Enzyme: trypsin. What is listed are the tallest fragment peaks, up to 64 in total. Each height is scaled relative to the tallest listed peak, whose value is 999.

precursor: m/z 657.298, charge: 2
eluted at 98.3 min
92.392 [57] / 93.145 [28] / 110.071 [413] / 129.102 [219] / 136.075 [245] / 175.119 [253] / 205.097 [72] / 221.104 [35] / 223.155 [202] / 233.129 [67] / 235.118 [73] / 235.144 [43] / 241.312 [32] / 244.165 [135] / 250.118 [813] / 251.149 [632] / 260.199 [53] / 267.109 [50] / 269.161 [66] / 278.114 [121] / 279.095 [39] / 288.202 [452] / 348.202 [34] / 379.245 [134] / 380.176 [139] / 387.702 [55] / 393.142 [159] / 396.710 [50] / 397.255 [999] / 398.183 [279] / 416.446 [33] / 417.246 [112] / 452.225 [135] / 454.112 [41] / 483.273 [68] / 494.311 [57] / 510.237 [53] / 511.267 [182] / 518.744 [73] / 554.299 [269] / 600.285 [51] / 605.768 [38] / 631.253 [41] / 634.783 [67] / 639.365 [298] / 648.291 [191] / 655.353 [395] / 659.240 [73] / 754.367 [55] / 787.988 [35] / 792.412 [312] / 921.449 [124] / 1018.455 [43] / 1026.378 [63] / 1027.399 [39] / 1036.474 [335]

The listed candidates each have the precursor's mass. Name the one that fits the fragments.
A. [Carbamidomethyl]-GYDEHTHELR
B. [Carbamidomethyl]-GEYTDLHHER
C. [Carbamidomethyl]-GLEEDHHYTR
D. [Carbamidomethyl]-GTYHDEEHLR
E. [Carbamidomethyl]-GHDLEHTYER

Best fit: A

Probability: 0.85
Explained peaks: imm(H) = 110.071, imm(Y) = 136.075, y1 = 175.119, a2 = 250.118, internal EH = 267.109, b2 = 278.114, internal YD = 279.095, y2 = 288.202, y6-H2O++ = 387.702, b3 = 393.142, y6++ = 396.710, y3 = 417.246, y7-H2O++ = 452.225, y8-NH3++ = 510.237, y8++ = 518.744, y4 = 554.299, y9++ = 600.285, p-H2O++ = 648.291, y5 = 655.353, b5 = 659.240, y6 = 792.412, y7 = 921.449, y8-H2O = 1018.455, b8 = 1026.378, y8 = 1036.474